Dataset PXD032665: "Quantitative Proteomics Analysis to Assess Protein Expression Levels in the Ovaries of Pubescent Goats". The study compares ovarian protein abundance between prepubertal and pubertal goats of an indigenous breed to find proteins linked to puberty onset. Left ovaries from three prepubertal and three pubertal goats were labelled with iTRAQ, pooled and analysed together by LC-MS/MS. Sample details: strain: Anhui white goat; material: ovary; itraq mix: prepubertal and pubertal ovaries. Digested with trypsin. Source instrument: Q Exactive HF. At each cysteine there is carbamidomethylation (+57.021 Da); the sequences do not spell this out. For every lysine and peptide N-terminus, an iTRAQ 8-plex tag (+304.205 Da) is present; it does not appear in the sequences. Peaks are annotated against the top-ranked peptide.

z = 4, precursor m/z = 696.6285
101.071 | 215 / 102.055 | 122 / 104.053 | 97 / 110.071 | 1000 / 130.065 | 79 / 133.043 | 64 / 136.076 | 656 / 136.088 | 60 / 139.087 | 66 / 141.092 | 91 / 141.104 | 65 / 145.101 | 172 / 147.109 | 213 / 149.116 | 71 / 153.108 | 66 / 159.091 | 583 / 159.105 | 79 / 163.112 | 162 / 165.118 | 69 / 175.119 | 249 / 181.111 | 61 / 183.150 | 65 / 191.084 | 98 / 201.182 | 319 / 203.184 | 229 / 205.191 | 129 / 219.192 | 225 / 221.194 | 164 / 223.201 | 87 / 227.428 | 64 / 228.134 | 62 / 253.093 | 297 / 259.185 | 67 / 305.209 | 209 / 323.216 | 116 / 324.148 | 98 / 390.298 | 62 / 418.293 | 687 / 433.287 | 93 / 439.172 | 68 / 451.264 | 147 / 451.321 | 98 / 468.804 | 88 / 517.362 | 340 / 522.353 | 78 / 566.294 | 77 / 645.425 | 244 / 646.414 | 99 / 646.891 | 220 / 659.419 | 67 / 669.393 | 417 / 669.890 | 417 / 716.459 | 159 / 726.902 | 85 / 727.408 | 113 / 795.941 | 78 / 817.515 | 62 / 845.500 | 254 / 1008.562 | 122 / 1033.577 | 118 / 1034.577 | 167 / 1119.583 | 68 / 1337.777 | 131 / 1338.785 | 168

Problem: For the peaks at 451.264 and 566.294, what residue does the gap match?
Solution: The match is aspartate (D): gap 115.030, residue mass 115.027.

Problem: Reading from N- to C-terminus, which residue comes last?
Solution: It is arginine (R).

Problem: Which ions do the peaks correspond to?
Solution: 101.07 immonium Q, 102.06 immonium E, 110.07 immonium H, 136.08 immonium Y, 159.09 immonium W, 175.12 y1, 228.13 internal VQ, 253.09 internal HD, 390.30 a1, 418.29 b1, 439.17 internal WHD, 451.26 y3, 517.36 b2, 566.29 y4, 645.43 b3, 669.39 y8++, 669.89 y8++ iso1, 716.46 b4, 726.90 y9++, 727.41 y9++ iso1, 845.50 b5, 1008.56 b6, 1337.78 y8, 1338.79 y8 iso1

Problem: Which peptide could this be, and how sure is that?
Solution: LVQAEYWHDPIKEDIYR
Confidence: firm

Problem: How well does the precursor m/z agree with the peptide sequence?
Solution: The theoretical value, m/z 696.6299, yields a relative error of -2.0 ppm.

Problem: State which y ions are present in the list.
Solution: y1, y3, y4, y8 and y9.

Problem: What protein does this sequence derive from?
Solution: Palmitoyl-protein thioesterase 1 (PPT1, A0A8C2N865), residues 180 to 196.